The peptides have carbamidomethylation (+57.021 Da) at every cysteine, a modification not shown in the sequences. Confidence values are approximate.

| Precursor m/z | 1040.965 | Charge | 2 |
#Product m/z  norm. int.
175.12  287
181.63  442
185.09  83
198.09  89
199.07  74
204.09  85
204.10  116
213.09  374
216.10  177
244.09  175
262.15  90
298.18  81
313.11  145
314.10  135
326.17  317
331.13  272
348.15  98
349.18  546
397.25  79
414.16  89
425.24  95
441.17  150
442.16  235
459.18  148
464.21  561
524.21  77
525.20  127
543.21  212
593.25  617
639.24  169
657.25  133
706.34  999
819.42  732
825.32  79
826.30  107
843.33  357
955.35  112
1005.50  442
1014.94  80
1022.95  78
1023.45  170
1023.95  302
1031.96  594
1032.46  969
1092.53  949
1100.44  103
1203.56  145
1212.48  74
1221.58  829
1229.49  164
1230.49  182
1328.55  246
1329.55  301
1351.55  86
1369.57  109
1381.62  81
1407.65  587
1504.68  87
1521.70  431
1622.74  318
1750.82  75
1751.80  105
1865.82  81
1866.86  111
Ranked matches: {"QSDQTNWESWLLEDSSR": "very strong"}
Modified residues: none | Cleavages seen: 15 of 16 | Measured neutral mass: 2079.915 Da | Order not fixed by the main ion series: Q1-S2
Annotated peaks: y1 = 175.12, b2-H2O = 198.09, b2-NH3 = 199.07, b2 = 216.10, int. DQ = 244.09, y2 = 262.15, b3-H2O = 313.11, b3-NH3 = 314.10, b3 = 331.13, y3 = 349.18, b4-H2O = 441.17, b4-NH3 = 442.16, b4 = 459.18, y4 = 464.21, b5-NH3 = 543.21, y5 = 593.25, b6-NH3 = 657.25, y6 = 706.34, y7 = 819.42, b7-NH3 = 843.33, y8 = 1005.50, parent-H2O²⁺ = 1031.96, parent-H2O²⁺+i = 1032.46, y9 = 1092.53, y10-H2O = 1203.56, y10 = 1221.58, y11 = 1407.65, y12-NH3 = 1504.68, y12 = 1521.70, y13 = 1622.74, y14 = 1750.82, y15 = 1865.82

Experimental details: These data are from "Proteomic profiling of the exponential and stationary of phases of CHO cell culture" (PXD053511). Biological source: Cricetulus griseus. Recorded for this sample: strain: CHO-K1GS (non-antibody producing); material: cell pellet; medium: CD FortiCHO with 4 mM L-glutamine; treatment: cycloheximide before harvest; dose: 100 µg/ml for 5 min; time: 96 h (exponential phase). Protease for the digest: trypsin. Note that the data were acquired on Orbitrap Eclipse with HCD fragmentation.